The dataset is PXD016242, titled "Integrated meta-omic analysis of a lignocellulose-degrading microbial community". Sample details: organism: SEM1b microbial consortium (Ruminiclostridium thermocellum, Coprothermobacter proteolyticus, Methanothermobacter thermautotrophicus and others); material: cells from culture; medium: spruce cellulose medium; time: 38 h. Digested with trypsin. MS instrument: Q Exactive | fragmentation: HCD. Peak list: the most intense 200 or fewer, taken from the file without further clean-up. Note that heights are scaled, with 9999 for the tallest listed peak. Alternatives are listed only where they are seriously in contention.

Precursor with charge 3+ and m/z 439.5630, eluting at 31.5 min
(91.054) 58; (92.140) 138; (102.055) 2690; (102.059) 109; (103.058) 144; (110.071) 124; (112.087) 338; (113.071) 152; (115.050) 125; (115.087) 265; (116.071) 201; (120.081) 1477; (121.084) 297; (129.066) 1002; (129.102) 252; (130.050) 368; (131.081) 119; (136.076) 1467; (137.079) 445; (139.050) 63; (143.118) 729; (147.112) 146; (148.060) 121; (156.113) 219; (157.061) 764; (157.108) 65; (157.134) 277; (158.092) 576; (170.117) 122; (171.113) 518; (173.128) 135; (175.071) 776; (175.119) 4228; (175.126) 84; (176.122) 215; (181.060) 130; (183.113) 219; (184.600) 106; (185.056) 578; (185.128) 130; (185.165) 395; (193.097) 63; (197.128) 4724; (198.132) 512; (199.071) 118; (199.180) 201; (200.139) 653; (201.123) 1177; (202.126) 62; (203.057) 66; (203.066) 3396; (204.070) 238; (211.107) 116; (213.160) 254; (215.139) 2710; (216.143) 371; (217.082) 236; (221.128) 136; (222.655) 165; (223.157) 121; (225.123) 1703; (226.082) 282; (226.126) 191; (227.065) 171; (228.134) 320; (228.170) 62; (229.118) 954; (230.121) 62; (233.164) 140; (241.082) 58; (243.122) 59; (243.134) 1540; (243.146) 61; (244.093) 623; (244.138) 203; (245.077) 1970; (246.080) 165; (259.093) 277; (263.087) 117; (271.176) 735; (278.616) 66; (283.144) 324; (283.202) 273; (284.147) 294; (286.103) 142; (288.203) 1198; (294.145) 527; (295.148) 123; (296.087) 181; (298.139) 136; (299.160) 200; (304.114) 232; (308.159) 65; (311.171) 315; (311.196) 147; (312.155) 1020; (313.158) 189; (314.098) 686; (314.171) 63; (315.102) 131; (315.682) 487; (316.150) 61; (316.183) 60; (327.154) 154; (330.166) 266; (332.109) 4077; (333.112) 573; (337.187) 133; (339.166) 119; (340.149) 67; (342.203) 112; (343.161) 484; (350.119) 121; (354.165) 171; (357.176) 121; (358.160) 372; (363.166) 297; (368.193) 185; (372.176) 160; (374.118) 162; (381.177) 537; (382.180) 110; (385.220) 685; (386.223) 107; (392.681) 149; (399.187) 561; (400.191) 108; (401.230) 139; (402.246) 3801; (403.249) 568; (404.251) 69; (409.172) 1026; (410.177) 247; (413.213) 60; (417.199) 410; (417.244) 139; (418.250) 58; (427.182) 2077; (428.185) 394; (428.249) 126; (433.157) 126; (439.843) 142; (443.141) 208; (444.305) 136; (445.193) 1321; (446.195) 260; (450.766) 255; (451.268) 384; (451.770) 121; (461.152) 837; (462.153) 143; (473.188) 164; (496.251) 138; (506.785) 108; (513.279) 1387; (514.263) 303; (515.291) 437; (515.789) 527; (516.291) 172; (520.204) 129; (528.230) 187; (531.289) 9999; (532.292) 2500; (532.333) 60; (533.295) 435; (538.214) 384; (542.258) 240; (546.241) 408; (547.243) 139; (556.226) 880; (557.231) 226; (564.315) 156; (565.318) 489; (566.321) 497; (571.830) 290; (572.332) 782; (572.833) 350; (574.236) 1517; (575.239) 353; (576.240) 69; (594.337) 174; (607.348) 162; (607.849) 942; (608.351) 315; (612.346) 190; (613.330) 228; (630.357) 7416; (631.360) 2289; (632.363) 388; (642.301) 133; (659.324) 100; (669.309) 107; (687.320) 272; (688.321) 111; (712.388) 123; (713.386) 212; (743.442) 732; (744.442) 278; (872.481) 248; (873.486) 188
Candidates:
1. EISDEIVENIR	secure
Modifications: none
Monoisotopic mass: 1315.6620 Da
Share of listed intensity explained: 70%
Bonds covered: 9 of 10
Marked peaks:
* 175.119 = y1+
* 288.203 = y2+
* 402.246 = y3+
* 531.289 = y4+
* 630.357 = y5+
* 315.682 = y5++
* 743.442 = y6+
* 872.481 = y7+
* 243.134 = b2+
* 330.166 = b3+
* 445.193 = b4+
* 574.236 = b5+
* 687.320 = b6+
* 157.108 = y1-H2O+
* 158.092 = y1-NH3+
* 271.176 = y2-NH3+
* 385.220 = y3-NH3+
* 513.279 = y4-H2O+
* 514.263 = y4-NH3+
* 612.346 = y5-H2O+
* 613.330 = y5-NH3+
* 225.123 = b2-H2O+
* 312.155 = b3-H2O+
* 427.182 = b4-H2O+
* 556.226 = b5-H2O+
* 669.309 = b6-H2O+
* 102.055 = a1+
* 215.139 = a2+
* 417.199 = a4+
* 546.241 = a5+
* 659.324 = a6+
* 173.128 = int. IS-CO
* 175.071 = int. SD-CO
* 183.113 = int. IS-H2O
* 185.056 = int. SD-H2O
* 185.165 = int. IV-CO
* 200.139 = int. NI-CO
* 201.123 = int. IS
* 203.066 = int. SD
* 211.107 = int. VE-H2O
* 213.160 = int. IV
* 217.082 = int. DE-CO
* 226.082 = int. EN-H2O
* 227.065 = int. DE-H2O
* 228.134 = int. NI
* 229.118 = int. VE
* 244.093 = int. EN
* 245.077 = int. DE
* 298.139 = int. ISD-H2O
* 314.098 = int. SDE-H2O
* 316.150 = int. ISD
* 332.109 = int. SDE
* 339.166 = int. ENI-H2O
* 340.149 = int. DEI-H2O
* 342.203 = int. EIV
* 343.161 = int. VEN
* 357.176 = int. ENI
* 358.160 = int. DEI
* 112.087 = imm R-NH3
* 103.058 = a1+ 13C
* 176.122 = y1+ 13C
* 202.126 = int. IS 13C
* 204.070 = int. SD 13C
* 216.143 = a2+ 13C
* 226.126 = b2-H2O+ 13C
* 230.121 = int. VE 13C
* 244.138 = b2+ 13C
* 246.080 = int. DE 13C
* 313.158 = b3-H2O+ 13C
* 315.102 = int. SDE-H2O 13C
* 316.183 = y5++ 13C
* 333.112 = int. SDE 13C
* 386.223 = y3-NH3+ 13C
* 403.249 = y3+ 13C
* 404.251 = y3+ 13C2
* 428.185 = b4-H2O+ 13C
* 446.195 = b4+ 13C
* 532.292 = y4+ 13C
* 533.295 = y4+ 13C2
* 547.243 = a5+ 13C
* 557.231 = b5-H2O+ 13C
* 575.239 = b5+ 13C
* 576.240 = b5+ 13C2
* 631.360 = y5+ 13C
* 632.363 = y5+ 13C2
* 688.321 = b6+ 13C
* 744.442 = y6+ 13C
* 873.486 = y7+ 13C